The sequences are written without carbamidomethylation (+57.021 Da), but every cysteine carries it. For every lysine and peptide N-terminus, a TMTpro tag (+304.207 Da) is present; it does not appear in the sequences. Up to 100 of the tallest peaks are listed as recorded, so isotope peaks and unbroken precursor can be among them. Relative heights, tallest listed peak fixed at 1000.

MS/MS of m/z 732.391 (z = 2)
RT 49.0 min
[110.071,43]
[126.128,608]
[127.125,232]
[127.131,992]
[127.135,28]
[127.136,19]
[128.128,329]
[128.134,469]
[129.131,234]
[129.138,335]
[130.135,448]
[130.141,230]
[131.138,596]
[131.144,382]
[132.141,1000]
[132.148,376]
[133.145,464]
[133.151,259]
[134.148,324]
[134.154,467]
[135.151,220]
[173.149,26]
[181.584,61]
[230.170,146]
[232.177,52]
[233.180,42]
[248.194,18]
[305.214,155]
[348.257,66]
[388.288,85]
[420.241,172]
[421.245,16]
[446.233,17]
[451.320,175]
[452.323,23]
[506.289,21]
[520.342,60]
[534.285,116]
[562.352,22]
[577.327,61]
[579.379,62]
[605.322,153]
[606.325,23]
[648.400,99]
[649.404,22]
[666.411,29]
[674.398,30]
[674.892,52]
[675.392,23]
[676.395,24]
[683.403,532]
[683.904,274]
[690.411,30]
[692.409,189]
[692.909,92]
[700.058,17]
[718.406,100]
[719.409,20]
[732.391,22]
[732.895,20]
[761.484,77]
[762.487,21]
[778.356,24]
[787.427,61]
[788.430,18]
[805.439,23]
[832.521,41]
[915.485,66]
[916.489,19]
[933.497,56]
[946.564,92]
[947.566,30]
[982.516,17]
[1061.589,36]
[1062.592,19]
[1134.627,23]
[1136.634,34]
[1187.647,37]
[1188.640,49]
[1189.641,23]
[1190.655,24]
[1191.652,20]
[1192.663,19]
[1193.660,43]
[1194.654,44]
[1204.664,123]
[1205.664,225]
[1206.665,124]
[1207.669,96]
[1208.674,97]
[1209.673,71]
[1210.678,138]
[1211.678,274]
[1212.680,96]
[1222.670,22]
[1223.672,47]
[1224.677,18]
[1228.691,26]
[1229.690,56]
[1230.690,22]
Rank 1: DNALS[+79.9663]QK (99%)
Calculated monoisotopic mass: 1462.7678 Da
Backbone bonds with an ion: 6 of 6
From protein: KHDC4/BBP-like KH-domain type I domain-containing protein (PF3D7_0510100, Q8I403)
Location: 835-841
Measured neutral mass: 1462.767 Da
What each peak is: 126.128 [tag reporter] | 127.125 [tag reporter] | 127.131 [tag reporter] | 127.135 [tag reporter] | 127.136 [tag reporter] | 128.128 [tag reporter] | 128.134 [tag reporter] | 129.131 [tag reporter] | 129.138 [tag reporter] | 130.135 [tag reporter] | 130.141 [tag reporter] | 131.138 [tag reporter] | 131.144 [tag reporter] | 132.141 [tag reporter] | 132.148 [tag reporter] | 133.145 [tag reporter] | 133.151 [tag reporter] | 134.148 [tag reporter] | 134.154 [tag reporter] | 135.151 [tag reporter] | 305.214 [tag ion] | 420.241 [b1] | 421.245 [b1 iso1] | 451.320 [y1] | 452.323 [y1 iso1] | 506.289 [a2] | 534.285 [b2] | 562.352 [y2-NH3] | 577.327 [a3] | 579.379 [y2] | 605.322 [b3] | 606.325 [b3 iso1] | 648.400 [y3-H3PO4] | 649.404 [y3-H3PO4 iso1] | 683.403 [precursor-H3PO4++] | 683.904 [precursor-H3PO4++ iso1] | 690.411 [a4] | 718.406 [b4] | 719.409 [b4 iso1] | 732.391 [precursor++] | 732.895 [precursor++ iso1] | 761.484 [y4-H3PO4] | 762.487 [y4-H3PO4 iso1] | 787.427 [b5-H3PO4] | 788.430 [b5-H3PO4 iso1] | 832.521 [y5-H3PO4] | 915.485 [b6-H3PO4] | 916.489 [b6-H3PO4 iso1] | 946.564 [y6-H3PO4] | 947.566 [y6-H3PO4 iso1]

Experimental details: This sample is of Plasmodium falciparum 3D7 origin. The sample: strain: 3D7; material: schizonts; treatment: compound 2 for 2 h then washout for 15 min; extract: phosphopeptides (SMOAC TiO2 and Fe-NTA), high pH reversed-phase fraction; tmt mix: PKG-GFP control, pkg T695A and pkg T695E lines (rapamycin treated), 3 biological x 2 technical replicates; fraction: 4. Cleavage enzyme: trypsin. Acquisition details: instrument Orbitrap Eclipse, fragmentation HCD.